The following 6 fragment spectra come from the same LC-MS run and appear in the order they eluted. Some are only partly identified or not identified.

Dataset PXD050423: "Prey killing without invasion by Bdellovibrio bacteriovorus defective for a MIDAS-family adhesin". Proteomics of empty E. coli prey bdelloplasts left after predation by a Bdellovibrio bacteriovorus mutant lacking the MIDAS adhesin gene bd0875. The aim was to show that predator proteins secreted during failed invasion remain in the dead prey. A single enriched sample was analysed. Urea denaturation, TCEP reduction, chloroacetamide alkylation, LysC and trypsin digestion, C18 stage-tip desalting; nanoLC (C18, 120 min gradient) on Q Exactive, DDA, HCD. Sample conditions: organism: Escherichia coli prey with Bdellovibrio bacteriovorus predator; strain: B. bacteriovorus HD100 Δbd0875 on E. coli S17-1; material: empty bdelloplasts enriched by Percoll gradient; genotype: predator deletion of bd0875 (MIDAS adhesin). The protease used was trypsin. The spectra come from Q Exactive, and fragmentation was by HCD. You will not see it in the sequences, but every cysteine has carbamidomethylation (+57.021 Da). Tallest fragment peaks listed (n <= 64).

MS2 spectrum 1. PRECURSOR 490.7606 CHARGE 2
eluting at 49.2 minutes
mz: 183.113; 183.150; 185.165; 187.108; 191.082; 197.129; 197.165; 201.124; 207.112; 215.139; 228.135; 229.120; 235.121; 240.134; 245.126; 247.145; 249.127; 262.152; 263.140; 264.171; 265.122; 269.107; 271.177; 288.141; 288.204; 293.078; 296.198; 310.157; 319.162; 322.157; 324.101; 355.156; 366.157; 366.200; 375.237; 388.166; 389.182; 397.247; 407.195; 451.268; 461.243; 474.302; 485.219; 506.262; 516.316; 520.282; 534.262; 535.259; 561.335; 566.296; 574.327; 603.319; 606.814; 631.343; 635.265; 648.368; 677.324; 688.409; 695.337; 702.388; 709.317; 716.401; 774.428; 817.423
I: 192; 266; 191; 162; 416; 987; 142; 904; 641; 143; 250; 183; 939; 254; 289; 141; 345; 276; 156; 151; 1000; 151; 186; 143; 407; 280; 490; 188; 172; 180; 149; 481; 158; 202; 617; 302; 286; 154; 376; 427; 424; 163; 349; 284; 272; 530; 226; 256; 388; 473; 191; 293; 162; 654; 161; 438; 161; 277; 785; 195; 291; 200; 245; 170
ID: not identified

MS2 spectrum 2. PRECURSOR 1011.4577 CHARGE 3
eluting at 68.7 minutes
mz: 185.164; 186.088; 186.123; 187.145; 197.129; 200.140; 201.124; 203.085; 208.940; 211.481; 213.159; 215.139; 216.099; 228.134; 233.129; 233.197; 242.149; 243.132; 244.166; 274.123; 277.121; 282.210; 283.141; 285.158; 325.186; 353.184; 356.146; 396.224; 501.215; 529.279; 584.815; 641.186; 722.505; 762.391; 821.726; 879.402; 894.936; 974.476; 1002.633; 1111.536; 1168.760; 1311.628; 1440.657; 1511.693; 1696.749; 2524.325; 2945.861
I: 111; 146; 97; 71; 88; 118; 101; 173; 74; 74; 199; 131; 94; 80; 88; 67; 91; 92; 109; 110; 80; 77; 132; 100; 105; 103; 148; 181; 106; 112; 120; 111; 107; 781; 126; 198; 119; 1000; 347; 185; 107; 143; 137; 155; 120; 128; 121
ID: AMANVGEMTLMSHFAEAEHPDGISGAMAR via the M+1 peak
Confidence in the match: high
Marked peaks:
203.085  b2
216.099  int(SGA)
274.123  b3
285.158  int(ANV)
762.391  y8
974.476  y10
1111.536  y11
1311.628  y13
1440.657  y14
1511.693  y15

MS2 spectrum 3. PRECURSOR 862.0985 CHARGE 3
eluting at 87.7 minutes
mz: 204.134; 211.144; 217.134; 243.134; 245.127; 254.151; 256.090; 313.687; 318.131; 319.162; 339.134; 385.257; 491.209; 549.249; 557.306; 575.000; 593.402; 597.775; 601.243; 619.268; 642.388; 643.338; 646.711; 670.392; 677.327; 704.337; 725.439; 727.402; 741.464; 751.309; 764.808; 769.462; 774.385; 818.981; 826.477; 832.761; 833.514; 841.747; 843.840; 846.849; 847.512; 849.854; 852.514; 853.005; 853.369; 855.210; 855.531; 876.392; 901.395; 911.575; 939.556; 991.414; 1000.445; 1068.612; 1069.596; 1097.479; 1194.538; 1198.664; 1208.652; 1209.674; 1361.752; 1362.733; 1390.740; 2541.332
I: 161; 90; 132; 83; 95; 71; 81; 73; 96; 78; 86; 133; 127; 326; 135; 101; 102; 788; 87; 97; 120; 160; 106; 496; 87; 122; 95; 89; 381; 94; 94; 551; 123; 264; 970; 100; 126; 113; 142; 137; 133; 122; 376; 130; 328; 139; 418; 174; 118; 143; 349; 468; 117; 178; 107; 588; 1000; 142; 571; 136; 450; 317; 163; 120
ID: ERGTLLVGLEGTYPPFSFQGDDGK via the M+1 peak
Confidence in the match: very high
Marked peaks:
204.134  y2
217.134  int(PF-CO)
243.134  int(LE)
245.127  int(PF)
319.162  y3
491.209  y5
549.249  y10²⁺
557.306  b5
597.775  y11²⁺
619.268  y6
670.392  b6
704.337  int(PPFSFQ)
741.464  a7
769.462  b7
826.477  b8
853.369  y8
939.556  b9
1000.445  y9
1068.612  b10
1097.479  y10
1194.538  y11
1208.652  b12-H2O

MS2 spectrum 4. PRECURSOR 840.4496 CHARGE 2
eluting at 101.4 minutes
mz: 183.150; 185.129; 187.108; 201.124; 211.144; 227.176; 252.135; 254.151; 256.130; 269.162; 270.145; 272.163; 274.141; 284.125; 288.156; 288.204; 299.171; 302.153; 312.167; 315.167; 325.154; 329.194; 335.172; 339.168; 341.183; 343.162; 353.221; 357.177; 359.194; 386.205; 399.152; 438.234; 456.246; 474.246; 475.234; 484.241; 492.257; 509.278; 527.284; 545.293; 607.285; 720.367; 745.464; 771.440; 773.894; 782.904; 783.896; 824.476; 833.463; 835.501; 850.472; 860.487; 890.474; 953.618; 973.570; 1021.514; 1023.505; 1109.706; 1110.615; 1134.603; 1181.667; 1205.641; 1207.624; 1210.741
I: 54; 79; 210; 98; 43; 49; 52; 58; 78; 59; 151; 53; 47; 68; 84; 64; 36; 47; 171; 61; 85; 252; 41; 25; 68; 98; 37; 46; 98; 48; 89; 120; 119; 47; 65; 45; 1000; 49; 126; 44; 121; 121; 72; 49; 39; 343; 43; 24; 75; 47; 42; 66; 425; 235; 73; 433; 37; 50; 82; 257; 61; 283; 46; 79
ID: SVSSLAIMGLIDYPGR via the M+1 peak
Confidence in the match: very high
Marked peaks:
185.129  int(LA)
187.108  b2
201.124  int(SL)
227.176  int(LI)
254.151  int(SLA-H2O)
256.130  b3-H2O
270.145  int(SSL-H2O)
272.163  int(SLA)
274.141  b3
288.156  int(SSL)
302.153  int(IMG)
312.167  y3-NH3
329.194  y3
343.162  b4-H2O
359.194  int(SSLA)
456.246  b5-H2O
474.246  y4-H2O
475.234  y4-NH3
492.257  y4
527.284  b6-H2O
545.293  b6
607.285  y5
720.367  y6
890.474  y8
1021.514  y9
1134.603  y10
1205.641  y11

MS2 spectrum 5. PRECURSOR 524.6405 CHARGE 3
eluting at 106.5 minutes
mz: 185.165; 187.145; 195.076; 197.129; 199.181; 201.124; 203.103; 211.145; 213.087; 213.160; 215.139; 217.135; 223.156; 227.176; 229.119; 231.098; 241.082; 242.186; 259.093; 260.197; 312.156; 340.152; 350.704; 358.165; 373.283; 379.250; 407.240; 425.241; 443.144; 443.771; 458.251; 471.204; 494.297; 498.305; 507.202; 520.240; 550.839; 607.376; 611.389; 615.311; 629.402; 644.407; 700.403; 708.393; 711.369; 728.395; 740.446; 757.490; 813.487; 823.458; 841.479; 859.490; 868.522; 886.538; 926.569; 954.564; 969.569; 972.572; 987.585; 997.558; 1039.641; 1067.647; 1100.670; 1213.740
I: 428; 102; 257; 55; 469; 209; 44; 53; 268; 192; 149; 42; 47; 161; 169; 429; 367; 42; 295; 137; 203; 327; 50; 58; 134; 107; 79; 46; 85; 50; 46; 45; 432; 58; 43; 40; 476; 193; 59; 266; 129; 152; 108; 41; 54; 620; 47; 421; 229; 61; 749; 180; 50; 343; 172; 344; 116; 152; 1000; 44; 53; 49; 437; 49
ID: EEVLLTEIRDLLK via the M+1 peak
Confidence in the match: very high
Marked peaks:
185.165  int(VL-CO)
187.145  y3²⁺
197.129  int(LT-H2O)
199.181  int(LL-CO)
201.124  int(EV-CO)
213.160  int(VL)
215.139  int(LT)
227.176  int(LL)
229.119  int(EV)
231.098  a2
241.082  b2-H2O
242.186  y2-H2O
259.093  b2
260.197  y2
340.152  b3-H2O
358.165  b3
373.283  y3
379.250  y6²⁺
443.771  y7²⁺
494.297  y8²⁺
498.305  int(IRDL)
550.839  y9²⁺
607.376  y10²⁺
644.407  y5
757.490  y6
868.522  y7-H2O
886.538  y7
969.569  y8-H2O
987.585  y8
1100.670  y9
1213.740  y10

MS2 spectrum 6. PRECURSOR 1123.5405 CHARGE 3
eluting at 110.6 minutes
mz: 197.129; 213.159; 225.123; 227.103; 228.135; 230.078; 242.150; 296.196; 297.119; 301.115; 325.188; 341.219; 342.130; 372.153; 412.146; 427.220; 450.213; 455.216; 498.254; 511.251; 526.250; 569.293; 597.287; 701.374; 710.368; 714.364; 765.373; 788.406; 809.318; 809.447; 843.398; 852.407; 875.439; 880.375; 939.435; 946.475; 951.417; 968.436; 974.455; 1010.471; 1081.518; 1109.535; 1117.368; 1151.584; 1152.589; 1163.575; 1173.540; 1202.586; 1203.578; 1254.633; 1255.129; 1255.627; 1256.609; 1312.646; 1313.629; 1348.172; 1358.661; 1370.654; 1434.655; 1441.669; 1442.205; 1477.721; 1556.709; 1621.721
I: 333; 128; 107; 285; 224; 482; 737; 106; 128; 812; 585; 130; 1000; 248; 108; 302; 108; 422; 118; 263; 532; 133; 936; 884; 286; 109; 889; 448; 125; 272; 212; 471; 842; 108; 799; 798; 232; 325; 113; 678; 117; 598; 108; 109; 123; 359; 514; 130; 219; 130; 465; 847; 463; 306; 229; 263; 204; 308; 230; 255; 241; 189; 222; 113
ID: NDAAPEDIAAIVIEPVQGEGGFYASSPAFM[Oxidation]QR via the M+2 peak
Confidence in the match: high
Marked peaks:
230.078  b2
301.115  b3
325.188  int(PVQ)
342.130  int(PED)
372.153  b4
450.213  y3
455.216  int(PEDI)
511.251  int(PVQGE)
526.250  int(PEDIA)
597.287  y4
701.374  y6-CH4SO
765.373  y6
788.406  y7-CH4SO
852.407  y7
875.439  y8-CH4SO
880.375  b9-NH3
939.435  y8
946.475  y9-CH4SO
951.417  b10-NH3
968.436  b10
1010.471  y9
1081.518  b11
1109.535  y10-CH4SO
1173.540  y10
1256.609  y11-CH4SO
1313.629  y12-CH4SO
1370.654  y13-CH4SO
1434.655  y13
1556.709  y15-CH4SO